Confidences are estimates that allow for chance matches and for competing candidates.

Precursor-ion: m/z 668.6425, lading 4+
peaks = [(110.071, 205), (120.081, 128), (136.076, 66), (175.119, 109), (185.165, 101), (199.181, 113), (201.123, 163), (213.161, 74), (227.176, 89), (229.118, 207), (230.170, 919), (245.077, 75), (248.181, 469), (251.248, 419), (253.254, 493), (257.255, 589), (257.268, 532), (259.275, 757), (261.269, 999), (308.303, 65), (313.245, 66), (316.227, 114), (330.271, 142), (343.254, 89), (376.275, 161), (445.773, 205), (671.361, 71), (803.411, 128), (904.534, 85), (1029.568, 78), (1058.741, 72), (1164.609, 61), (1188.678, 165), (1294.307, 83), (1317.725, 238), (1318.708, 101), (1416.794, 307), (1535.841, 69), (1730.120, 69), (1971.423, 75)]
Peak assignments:
175.12  y1+ +R
316.23  y3++ +K[TMT6plex]V
904.53  y6+ +GTD
1188.68  y9+ +GNI
1317.73  y10+ +E
1416.79  y11+ +V
229.12  b2+ +LD
1029.57  b7+
201.12  a2+
230.17  intact tag
Suggested sequence: LDENSK[TMT6plex]IIIVEGNIGTDK[TMT6plex]VR
Confidence: 90%
Not ruled out: none in contention
Modifications: a TMT 6/10/11-plex tag on K6 and a TMT 6/10/11-plex tag on K18; Molecular formula: C111[13C]8H205N29[15N]2O37; Mass error: +3.3 ppm; Intensity explained: 27%; Cleavages seen: 8 of 19; Protein match: NADH dehydrogenase (Ubiquinone) 1 alpha subcomplex subunit 10 (MGAL_10B001464, A0A8B6EMD6); Location: 76-95; Neutral mass: 2670.541 Da; Order not fixed by the main ion series: L1-D2, E3-I7, G12-I14, G15-D17, K18-V19

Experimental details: The biological material was derived from Mytilus galloprovincialis. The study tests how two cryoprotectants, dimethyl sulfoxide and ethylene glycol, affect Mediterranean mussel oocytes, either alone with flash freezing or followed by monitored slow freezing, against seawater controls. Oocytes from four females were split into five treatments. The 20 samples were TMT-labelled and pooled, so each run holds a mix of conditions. The sample: material: oocytes; multiplexed conditions: seawater control, DMSO 1.5 M, ethylene glycol 1.5 M, each cryoprotectant with flash freezing or monitored slow freezing; fraction: 8. Peptides were generated by digestion with trypsin. The spectra were recorded on LTQ Orbitrap Elite.